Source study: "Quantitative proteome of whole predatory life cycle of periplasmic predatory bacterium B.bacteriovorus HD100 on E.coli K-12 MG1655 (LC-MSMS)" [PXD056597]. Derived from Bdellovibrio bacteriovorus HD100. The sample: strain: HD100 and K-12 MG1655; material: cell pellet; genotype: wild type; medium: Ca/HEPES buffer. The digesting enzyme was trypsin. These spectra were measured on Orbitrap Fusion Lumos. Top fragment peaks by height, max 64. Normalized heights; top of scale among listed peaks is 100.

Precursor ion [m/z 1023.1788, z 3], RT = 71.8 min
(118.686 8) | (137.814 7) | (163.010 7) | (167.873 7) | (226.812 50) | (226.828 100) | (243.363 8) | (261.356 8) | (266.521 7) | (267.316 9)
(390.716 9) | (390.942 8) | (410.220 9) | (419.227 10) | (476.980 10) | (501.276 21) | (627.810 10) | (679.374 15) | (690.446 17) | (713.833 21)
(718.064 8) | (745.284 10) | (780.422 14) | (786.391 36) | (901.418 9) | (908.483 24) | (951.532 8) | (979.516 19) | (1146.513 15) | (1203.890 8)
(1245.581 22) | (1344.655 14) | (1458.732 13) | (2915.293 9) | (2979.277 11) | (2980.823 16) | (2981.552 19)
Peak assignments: 501.276 -> y4; 786.391 -> y7; 901.418 -> y8; 1146.513 -> y11; 1245.581 -> y12; 1344.655 -> y13; 679.374 -> b3; 780.422 -> b4; 908.483 -> b6; 979.516 -> b7
Proposed peptide: [+304.2071]-NM[+15.9949]ITGAAQM[+15.9949]DGAILVVSSADGPMPQTR, probability 90%
Elemental formula: C121[13C]7H216N34[15N]2O44S3; Monoisotopic mass: 3066.5109 Da; Explained intensity: 32%; Bonds covered: 10 of 26; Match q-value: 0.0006; From protein: Elongation factor Tu (tuf, Q6MJ00); Species: Bdellovibrio bacteriovorus; Order not fixed by the main ion series: N1-I3, G5-A6, Q8-L14, S17-A19, G21-M23, P24-R27